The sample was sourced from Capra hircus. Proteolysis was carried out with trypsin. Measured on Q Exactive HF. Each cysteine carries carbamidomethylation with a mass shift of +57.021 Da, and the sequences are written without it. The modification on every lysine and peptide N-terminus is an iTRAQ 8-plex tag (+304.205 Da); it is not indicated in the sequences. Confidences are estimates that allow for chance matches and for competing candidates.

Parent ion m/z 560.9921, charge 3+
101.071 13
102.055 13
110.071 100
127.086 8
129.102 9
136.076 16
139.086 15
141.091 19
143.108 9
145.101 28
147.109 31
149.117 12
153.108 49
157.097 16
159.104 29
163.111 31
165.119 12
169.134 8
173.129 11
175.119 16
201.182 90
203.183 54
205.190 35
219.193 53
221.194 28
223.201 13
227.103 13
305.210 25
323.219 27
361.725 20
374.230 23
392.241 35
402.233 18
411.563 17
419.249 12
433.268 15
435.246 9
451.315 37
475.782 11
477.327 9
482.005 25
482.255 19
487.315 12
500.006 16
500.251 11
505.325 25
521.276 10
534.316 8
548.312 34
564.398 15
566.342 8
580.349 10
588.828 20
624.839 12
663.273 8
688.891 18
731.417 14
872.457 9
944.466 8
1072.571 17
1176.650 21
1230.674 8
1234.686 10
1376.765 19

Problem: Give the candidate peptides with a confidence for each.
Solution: SLPELDRDK - secure

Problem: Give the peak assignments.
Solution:
ion	m/z
immonium E	102.055
cleaved tag	305.210
y3²⁺	361.725
b1	392.241
y1	451.315
y5²⁺	475.782
a2	477.327
b2-H2O	487.315
b2	505.325
y2	566.342
y7²⁺	588.828
b4	731.417
y7	1176.650
b8	1230.674

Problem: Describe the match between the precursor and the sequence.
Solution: Calculated m/z 560.9962 implies an error of -7.3 ppm.

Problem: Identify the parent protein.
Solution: Protein 4.1 (A0A8C2SED1), residues 1377 to 1385 (not unique: other genes encoding it, 8).

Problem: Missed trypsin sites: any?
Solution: 1 skipped, after R7.